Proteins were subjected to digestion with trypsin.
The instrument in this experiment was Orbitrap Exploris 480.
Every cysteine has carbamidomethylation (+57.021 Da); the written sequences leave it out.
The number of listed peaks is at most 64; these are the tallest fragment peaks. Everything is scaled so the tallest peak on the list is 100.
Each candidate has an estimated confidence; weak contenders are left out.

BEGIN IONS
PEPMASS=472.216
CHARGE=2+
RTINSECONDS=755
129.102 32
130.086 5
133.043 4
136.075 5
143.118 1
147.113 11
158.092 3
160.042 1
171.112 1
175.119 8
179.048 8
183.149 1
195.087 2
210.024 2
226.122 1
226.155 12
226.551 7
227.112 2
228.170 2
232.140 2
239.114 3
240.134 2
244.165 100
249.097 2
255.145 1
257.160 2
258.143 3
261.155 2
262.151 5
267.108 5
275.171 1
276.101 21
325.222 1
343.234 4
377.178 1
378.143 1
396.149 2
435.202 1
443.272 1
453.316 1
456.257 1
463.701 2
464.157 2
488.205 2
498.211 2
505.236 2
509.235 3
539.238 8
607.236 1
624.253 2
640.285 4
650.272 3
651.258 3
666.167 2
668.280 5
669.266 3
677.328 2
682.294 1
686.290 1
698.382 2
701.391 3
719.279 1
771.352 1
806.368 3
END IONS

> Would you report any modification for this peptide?
Nope.

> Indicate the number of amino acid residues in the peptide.
The peptide is 7 residues long.

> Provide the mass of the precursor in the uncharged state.
Result 942.417 Da; calc: (m/z − 1.00728) × 2.

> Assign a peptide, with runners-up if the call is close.
HEELCQK
Assignment confidence: 99%
Next best: none close

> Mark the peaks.
| m/z | ion |
|---|---|
| 129.102 | y1-H2O |
| 130.086 | y1-NH3 |
| 133.043 | immonium C(cam) |
| 147.113 | y1 |
| 239.114 | a2 |
| 249.097 | b2-H2O |
| 257.160 | y2-H2O |
| 258.143 | y2-NH3 |
| 267.108 | b2 |
| 275.171 | y2 |
| 378.143 | b3-H2O |
| 396.149 | b3 |
| 435.202 | y3 |
| 463.701 | parent-NH3++ |
| 509.235 | b4 |
| 651.258 | b5-H2O |
| 669.266 | b5 |
| 677.328 | y5 |
| 806.368 | y6 |